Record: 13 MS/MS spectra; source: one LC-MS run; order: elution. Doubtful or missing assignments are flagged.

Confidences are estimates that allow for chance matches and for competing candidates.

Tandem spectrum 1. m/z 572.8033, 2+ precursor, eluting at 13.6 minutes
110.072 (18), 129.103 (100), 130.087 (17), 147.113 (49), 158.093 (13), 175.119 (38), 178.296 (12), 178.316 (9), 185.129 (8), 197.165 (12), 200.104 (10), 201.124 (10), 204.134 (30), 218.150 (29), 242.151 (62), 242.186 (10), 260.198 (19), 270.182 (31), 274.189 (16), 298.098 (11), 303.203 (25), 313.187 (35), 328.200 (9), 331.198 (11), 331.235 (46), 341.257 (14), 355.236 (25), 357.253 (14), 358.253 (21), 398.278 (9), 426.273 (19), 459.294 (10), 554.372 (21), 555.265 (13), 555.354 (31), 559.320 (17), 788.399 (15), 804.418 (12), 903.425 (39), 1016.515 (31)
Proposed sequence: KLDNN[Deamidated]GVEVR
Chance of being right: 0.95
Mods: deamidation on N5 | Observed mass: 1143.592 Da
Ion assignments: y8 903.425, y1 175.119, y9 1016.515, y5 559.320, y2 274.189, y7 788.399, y1-NH3 158.093, b2 242.186

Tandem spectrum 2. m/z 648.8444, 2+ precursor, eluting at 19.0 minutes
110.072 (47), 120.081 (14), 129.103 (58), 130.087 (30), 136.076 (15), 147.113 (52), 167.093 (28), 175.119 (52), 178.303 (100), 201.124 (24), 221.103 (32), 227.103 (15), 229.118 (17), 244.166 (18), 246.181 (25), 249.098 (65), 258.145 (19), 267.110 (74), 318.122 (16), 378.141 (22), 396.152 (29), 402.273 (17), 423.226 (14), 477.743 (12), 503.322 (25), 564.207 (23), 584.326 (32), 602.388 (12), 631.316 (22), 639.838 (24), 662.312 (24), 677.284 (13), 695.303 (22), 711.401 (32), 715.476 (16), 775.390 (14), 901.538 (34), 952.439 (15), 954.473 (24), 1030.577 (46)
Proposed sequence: Q[Deamidated]HEGEIVTGVVK
Chance of being right: 0.99
Mods: deamidation on Q1 | Observed mass: 1295.674 Da
Ion assignments: b2 267.110, b2-H2O 249.098, y1-H2O 129.103, y1 147.113, H immonium 110.072, y10 1030.577, y9 901.538, y11^2+ 584.326, y1-NH3 130.087, b3 396.152, y5 503.322, y2 246.181, int. VT 201.124, precursor-H2O^2+ 639.838, b5-H2O 564.207, b6 695.303, b3-H2O 378.141, int. VTG 258.145, y4 402.273, y7 715.476, b9 952.439, b6-H2O 677.284, y6 602.388

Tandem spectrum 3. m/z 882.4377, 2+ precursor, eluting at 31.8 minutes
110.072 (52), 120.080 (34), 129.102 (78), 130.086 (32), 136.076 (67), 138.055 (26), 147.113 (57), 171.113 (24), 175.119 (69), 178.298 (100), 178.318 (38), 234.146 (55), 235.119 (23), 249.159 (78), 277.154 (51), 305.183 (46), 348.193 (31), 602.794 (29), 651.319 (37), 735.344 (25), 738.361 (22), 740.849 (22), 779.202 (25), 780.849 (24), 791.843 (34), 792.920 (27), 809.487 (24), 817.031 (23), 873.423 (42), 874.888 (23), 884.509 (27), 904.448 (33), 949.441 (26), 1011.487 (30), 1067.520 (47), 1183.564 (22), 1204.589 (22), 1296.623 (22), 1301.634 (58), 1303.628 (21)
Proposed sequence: YIANPHYWQGEVASK isolated at M+1
Chance of being right: 0.98
Mods: none | Observed mass: 1762.861 Da (M+1 peak)
Ion assignments: y1-H2O 129.102, a2 249.159, Y immonium 136.076, y11 1301.634, y1 147.113, y2 234.146, H immonium 110.072, b2 277.154, y9 1067.520, y3 305.183, precursor-NH3^2+ 873.423, y11^2+ 651.319, y8 904.448, y1-NH3 130.086, b3 348.193, y10^2+ 602.794, y13-NH3^2+ 735.344, int. VA 171.113, int. PH 235.119, y10 1204.589

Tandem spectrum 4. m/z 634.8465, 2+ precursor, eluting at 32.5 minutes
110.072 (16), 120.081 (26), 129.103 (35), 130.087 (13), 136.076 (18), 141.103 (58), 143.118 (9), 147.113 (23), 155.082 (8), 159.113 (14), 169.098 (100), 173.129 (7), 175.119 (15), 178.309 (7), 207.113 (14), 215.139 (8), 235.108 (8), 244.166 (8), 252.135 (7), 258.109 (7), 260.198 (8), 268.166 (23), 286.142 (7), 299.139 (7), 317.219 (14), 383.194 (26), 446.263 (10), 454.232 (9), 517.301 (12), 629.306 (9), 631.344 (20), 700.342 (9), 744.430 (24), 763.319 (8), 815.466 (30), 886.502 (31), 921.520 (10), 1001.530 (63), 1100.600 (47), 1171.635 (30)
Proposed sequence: [Formyl]-TQVPALEQQVK
Chance of being right: 0.85
Next best: another sequence or form (0.15)
Mods: formylation on the N-terminus | Observed mass: 1267.678 Da
Ion assignments: y1-H2O 129.103, y7 815.466, y6 744.430, y1 147.113, y5 631.344, y1-NH3 130.087, b4 454.232, b2 258.109

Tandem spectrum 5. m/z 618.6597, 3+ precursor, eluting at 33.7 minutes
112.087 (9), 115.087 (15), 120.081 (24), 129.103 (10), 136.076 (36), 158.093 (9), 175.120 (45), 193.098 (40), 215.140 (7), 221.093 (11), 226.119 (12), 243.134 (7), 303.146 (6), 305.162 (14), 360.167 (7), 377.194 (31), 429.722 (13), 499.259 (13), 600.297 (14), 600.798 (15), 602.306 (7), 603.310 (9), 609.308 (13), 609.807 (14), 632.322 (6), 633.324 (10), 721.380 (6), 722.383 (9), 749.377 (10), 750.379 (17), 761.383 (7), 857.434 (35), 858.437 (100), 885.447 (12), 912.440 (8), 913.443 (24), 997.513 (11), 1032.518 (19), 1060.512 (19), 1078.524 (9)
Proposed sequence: TPFFKGYRPQFYFR
Chance of being right: 0.60
Next best: another sequence or form (0.40)
Observed mass: 1852.957 Da
Ion assignments: y1 175.120, Y immonium 136.076, y6 857.434, int. GYR 377.194, F immonium 120.081, y2-NH3 305.162, R-NH3 immonium 112.087, y1-NH3 158.093, b10-NH3^2+ 603.310, y4 632.322

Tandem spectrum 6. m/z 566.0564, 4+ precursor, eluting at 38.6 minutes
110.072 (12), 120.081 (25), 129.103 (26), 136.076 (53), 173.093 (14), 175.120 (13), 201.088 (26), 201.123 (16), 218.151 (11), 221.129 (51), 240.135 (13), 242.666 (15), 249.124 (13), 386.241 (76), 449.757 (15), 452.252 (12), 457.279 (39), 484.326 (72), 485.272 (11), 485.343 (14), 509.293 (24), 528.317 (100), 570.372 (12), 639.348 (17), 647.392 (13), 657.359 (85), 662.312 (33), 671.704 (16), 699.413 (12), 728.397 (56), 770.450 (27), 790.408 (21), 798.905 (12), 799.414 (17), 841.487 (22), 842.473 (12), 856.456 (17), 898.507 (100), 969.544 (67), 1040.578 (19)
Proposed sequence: TFLQQHQVKPE[Methyl]TYYPIVR
Chance of being right: 0.25
Next best: TFLQQHQVK[Methyl]PETYYPIVR (0.15); another sequence or form (0.60)
Observed mass: 2260.196 Da
Ion assignments for the first candidate: y4 484.326, Y immonium 136.076, a2 221.129, F immonium 120.081, b13-NH3^2+ 799.414, y16^3+ 671.704, y4^2+ 242.666, b2 249.124, y1 175.120, y5 647.392, H immonium 110.072

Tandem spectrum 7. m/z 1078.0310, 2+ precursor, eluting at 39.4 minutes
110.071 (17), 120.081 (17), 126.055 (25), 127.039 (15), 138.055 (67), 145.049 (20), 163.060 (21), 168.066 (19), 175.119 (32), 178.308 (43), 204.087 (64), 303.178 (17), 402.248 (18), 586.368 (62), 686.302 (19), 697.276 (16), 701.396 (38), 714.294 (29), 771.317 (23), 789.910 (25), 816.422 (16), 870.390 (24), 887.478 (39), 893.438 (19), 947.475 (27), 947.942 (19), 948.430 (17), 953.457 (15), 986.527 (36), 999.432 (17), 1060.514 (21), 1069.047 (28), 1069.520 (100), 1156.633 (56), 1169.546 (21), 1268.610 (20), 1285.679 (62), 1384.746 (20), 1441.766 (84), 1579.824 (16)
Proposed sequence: NFSNNHGVEGPIADDAIVQR isolated at M+2
Chance of being right: 0.99
Mods: none | Observed mass: 2154.047 Da (M+2 peak)
Ion assignments: y5 586.368, y6 701.396, y1 175.119, b6 714.294, b8 870.390, b7 771.317, a6 686.302, y3 402.248, F immonium 120.081, y2 303.178, H immonium 110.071, b9 999.432, y7 816.422, b6-NH3 697.276

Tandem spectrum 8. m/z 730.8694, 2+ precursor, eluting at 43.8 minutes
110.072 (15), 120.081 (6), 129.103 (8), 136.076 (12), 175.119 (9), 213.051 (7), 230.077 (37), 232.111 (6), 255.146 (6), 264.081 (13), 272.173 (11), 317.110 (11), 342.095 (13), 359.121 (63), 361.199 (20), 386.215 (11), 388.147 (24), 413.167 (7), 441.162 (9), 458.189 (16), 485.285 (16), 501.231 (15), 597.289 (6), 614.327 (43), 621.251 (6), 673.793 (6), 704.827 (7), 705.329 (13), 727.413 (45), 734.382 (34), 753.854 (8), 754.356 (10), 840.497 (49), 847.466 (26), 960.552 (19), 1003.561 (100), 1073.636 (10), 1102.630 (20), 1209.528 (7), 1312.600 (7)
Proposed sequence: NN[Deamidated]EVYLIEVNPR
Chance of being right: 0.55
Next best: N[Deamidated]NEVYLIEVNPR (0.35)
Observed mass: 1459.724 Da
Ion assignments for the first candidate: y8 1003.561, b3 359.121, y7 840.497, y6 727.413, y5 614.327, b2 230.077, y9 1102.630, y4 485.285, b4 458.189, b3-NH3 342.095, Y immonium 136.076, y3 386.215, y2 272.173, y1 175.119, b4-NH3 441.162, b2-NH3 213.051, b5 621.251, y2-NH3 255.146

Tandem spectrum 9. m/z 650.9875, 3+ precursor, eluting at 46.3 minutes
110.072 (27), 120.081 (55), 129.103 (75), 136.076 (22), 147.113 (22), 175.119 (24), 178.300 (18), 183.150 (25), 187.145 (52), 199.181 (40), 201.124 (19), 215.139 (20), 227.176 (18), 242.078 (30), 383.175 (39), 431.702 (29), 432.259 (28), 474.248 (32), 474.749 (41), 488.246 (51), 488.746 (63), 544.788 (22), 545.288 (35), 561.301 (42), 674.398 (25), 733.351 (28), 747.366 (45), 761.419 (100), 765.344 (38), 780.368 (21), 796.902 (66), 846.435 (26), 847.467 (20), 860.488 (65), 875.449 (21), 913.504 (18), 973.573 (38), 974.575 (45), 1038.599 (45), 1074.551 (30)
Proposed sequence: DSGVVSELFD[Carbamidomethyl]ERNEAVK
Chance of being right: 0.15
Next best: DSGVVSELFDERNE[Carbamidomethyl]AVK (0.10); DSGVVSELFDE[Carbamidomethyl]RNEAVK (0.10); DSGVVSE[Carbamidomethyl]LFDERNEAVK (0.05); another sequence or form (0.60)
Observed mass: 1949.941 Da
Ion assignments for the first candidate: y1-H2O 129.103, y13^2+ 796.902, F immonium 120.081, y12^2+ 747.366, b3-H2O 242.078, y14^2+ 846.435, y1 147.113

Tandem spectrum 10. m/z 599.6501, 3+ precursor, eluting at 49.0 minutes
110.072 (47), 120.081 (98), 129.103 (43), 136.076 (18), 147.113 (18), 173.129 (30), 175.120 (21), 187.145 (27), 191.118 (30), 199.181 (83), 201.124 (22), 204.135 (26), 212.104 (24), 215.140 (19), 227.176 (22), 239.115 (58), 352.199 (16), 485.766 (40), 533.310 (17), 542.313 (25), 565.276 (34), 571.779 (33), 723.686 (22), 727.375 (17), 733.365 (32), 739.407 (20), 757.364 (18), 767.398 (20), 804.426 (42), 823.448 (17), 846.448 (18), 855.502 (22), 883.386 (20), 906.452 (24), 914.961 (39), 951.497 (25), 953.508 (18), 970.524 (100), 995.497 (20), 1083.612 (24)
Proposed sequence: HADQLPALFN[Deamidated]GVSIGTR
Chance of being right: 0.80
Next best: another sequence or form (0.20)
Observed mass: 1795.928 Da
Ion assignments: F immonium 120.081, H immonium 110.072, y8 804.426, b5 565.276, b7 733.365, y9 951.497, y1 175.120, b8 846.448, y5 533.310

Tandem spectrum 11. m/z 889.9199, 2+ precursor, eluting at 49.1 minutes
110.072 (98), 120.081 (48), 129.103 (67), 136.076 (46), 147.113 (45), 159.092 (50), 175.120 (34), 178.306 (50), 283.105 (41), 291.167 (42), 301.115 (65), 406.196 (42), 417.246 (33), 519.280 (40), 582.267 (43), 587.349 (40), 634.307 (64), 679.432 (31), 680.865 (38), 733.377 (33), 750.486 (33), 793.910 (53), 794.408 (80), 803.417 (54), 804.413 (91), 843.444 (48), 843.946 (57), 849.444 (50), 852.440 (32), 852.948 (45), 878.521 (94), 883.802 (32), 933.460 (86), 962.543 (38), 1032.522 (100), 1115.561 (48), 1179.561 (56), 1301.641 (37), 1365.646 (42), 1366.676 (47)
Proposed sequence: not identified
Observed mass: 1777.825 Da

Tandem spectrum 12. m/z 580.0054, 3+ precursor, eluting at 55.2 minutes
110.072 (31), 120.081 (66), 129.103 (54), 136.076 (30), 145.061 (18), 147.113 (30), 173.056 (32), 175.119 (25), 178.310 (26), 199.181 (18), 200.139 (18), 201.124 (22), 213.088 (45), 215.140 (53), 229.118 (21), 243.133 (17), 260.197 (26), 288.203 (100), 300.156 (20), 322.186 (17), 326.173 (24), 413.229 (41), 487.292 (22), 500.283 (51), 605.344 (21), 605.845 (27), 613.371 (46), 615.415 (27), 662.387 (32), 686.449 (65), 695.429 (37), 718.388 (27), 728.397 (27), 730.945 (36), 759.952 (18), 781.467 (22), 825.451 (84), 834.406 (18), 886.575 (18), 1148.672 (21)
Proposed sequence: ELFAKPLLPDLPDIR isolated at M+1
Chance of being right: 0.99
Mods: none | Observed mass: 1736.994 Da (M+1 peak)
Ion assignments: y2 288.203, y7 825.451, F immonium 120.081, a2 215.140, y4 500.283, y5 613.371, int. PD 213.088, y7^2+ 413.229, y6 728.397, y1 175.119, int. LPD 326.173, b7-H2O 781.467, int. DL-CO 201.124, y10 1148.672, int. DL 229.118, int. AK 200.139, b2 243.133

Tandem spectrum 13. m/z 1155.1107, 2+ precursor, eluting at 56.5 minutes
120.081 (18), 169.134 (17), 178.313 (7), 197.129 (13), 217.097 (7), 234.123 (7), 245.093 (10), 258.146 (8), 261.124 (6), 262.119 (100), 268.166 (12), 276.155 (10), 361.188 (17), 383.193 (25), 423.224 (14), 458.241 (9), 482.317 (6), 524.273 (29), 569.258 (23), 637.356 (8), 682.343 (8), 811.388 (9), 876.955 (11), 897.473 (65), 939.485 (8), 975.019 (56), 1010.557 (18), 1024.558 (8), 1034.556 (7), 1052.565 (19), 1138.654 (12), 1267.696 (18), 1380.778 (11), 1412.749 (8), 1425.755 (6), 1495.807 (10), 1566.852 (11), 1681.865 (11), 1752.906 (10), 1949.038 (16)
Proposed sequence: no peptide assigned
Observed mass: 2308.207 Da

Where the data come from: Enzyme: trypsin. The peptide ions were fragmented by HCD; the mass spectrometer was Orbitrap Fusion Lumos.